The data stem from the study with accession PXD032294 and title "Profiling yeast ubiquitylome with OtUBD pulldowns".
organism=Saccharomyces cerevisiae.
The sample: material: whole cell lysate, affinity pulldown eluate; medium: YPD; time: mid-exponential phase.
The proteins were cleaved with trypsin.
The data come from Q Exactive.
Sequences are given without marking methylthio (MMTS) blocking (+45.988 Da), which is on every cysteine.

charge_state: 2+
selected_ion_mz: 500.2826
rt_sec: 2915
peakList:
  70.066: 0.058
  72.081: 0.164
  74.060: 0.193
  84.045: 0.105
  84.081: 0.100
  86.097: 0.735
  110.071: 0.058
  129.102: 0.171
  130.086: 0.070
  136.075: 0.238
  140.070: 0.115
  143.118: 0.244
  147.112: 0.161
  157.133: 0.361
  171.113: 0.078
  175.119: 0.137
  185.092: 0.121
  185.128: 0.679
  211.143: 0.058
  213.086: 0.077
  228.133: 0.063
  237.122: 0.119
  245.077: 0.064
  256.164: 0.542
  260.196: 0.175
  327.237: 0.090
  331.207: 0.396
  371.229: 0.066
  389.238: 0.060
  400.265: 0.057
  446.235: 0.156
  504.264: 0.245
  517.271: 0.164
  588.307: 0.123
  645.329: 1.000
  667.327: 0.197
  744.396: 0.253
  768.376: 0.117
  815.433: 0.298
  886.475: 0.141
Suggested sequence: IAAVGAAN[Deamidated]GVR
Certainty: 0.99
Mods: deamidation on N8 | Molecular formula: C42H74N14O14 | Precursor mass error: -0.2 ppm | Bonds covered: 9 of 10 | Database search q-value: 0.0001 | Protein match: Phosphoglucomutase 1 (PGM1, P33401) | Position in protein: 74-84 | Taxon: Saccharomyces cerevisiae
Fragment ions: y1 at 175.119, y3 at 331.207, y4 at 446.235, y5 at 517.271, y6 at 588.307, y7 at 645.329, y8 at 744.396, y9 at 815.433, y10 at 886.475, b2 at 185.128, b3 at 256.164, a2 at 157.133, int AV-CO at 143.118, int AV at 171.113, int AVG at 228.133, immonium V at 72.081, immonium L/I at 86.097